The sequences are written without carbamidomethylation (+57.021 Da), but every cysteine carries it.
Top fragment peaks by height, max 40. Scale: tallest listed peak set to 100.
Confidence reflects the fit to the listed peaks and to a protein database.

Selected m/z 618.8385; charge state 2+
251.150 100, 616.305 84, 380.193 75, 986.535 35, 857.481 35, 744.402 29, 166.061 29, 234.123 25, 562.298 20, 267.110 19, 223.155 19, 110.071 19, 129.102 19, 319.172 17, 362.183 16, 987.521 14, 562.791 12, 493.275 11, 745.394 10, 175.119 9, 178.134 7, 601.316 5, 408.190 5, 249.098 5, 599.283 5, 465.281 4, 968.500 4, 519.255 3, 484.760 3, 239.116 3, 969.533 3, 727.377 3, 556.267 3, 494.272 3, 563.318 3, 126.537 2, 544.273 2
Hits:
#1 LHELKPAEGSR	0.99
Mods: none | Elemental formula: C53H89N17O17 | Calculated monoisotopic mass: 1235.6622 Da | Error: +0.2 ppm | Bond coverage: 8 of 10 | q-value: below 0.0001 | Source protein: Large ribosomal subunit protein uL15 (rplO, Q97SU3) | Position in protein: 3-13 | Taxon: Streptococcus pneumoniae | Precursor neutral mass: 1235.662 Da | Order not shown by the fragments: A7-E8, G9-S10
Fragment ions:
251.150 100 [b2], 616.305 84 [y6], 380.193 75 [b3], 986.535 35 [y9], 857.481 35 [y8], 744.402 29 [y7], 166.061 29 [none], 234.123 25 [none], 562.298 20 [y10++], 267.110 19 [int. HE], 223.155 19 [a2], 110.071 19 [H immonium], 129.102 19 [none], 319.172 17 [y3], 362.183 16 [b3-H2O], 987.521 14 [none], 562.791 12 [none], 493.275 11 [b4], 745.394 10 [none], 175.119 9 [y1], 178.134 7 [none], 601.316 5 [none], 408.190 5 [none], 249.098 5 [int. HE-H2O], 599.283 5 [y6-NH3], 465.281 4 [a4], 968.500 4 [none], 519.255 3 [y5], 484.760 3 [y9-H2O++], 239.116 3 [int. HE-CO], 969.533 3 [none], 727.377 3 [y7-NH3], 556.267 3 [none], 494.272 3 [none], 563.318 3 [none], 126.537 2 [none], 544.273 2 [none]

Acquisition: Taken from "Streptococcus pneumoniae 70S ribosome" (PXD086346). The sample was taken from Streptococcus pneumoniae TIGR4. Recorded for this sample: strain: TIGR4; material: purified 70S ribosome; extract: in-gel trypsin digest, three gel slices. The digesting enzyme was trypsin. Instrument of acquisition: Q Exactive HF.